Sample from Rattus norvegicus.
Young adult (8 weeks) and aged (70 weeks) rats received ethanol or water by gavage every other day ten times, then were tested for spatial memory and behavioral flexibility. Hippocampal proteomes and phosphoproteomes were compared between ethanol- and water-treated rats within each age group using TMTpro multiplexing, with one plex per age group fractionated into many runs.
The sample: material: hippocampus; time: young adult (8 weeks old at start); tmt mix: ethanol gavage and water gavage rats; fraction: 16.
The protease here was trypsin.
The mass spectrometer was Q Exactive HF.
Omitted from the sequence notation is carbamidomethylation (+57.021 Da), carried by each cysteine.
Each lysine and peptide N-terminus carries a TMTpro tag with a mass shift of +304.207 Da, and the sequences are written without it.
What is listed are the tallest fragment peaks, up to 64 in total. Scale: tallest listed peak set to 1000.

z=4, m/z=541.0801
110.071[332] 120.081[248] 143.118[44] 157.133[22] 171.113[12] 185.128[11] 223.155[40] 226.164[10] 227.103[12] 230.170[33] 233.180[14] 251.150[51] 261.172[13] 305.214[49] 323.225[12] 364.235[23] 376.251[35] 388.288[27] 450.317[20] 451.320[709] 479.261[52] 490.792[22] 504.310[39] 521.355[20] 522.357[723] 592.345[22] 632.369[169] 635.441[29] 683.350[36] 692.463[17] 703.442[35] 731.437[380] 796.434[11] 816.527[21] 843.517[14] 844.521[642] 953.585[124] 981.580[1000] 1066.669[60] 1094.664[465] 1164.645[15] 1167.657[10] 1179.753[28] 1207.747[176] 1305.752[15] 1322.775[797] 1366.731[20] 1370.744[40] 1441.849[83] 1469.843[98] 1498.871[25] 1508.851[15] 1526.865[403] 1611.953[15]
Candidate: AQQVIHIIDFGLAK
Conf.: 99%
Also possible: n/a
Modifications: only the fixed ones
Calculated monoisotopic mass: 2160.2916 Da
Protein match: Casein kinase I isoform gamma-3 (Csnk1g3, Q62763)
Protein's organism: Rattus norvegicus
Precursor neutral mass: 2160.291 Da
Peak labels:
immonium H 110.071
immonium F 120.081
internal GL-CO 143.118
internal LA-CO 157.133
internal GL 171.113
internal LA 185.128
internal IH-CO 223.155
y1^2+ 226.164
internal IH 251.150
cleaved tag 305.214
internal IHI 364.235
b1 376.251
y1 451.320
internal HIID 479.261
b2 504.310
y2 522.357
b3 632.369
y3 635.441
y4 692.463
a4 703.442
b4 731.437
a5 816.527
b5 844.521
a6 953.585
b6 981.580
a7 1066.669
b7 1094.664
a8 1179.753
b8 1207.747
b9-NH3 1305.752
b9 1322.775
a10 1441.849
b10 1469.843
a11 1498.871
b11-H2O 1508.851
b11 1526.865